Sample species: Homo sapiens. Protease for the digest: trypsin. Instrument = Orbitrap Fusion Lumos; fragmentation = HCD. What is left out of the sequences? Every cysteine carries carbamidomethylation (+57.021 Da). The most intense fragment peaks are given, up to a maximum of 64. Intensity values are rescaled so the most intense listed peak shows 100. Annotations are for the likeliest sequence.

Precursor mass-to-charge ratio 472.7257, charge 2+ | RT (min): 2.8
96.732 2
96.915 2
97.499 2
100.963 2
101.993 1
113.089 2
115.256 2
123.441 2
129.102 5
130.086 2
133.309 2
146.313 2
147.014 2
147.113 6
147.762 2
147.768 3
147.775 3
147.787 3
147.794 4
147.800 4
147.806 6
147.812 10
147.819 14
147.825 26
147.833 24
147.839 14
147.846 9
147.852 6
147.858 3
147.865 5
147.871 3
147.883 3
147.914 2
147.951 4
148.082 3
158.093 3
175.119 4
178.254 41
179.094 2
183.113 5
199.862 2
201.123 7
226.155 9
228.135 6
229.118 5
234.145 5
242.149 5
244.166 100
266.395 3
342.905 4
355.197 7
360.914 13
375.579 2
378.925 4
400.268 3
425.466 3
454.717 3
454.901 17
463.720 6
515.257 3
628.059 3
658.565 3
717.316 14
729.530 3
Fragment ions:
* 147.113 = y1
* 234.145 = y2
* 515.257 = y5
* 717.316 = y7
* 228.135 = b2
* 129.102 = y1-H2O
* 130.086 = y1-NH3
* 463.720 = precursor-H2O++
Proposed peptide: LNSDGSHSK
Assignment confidence: 55%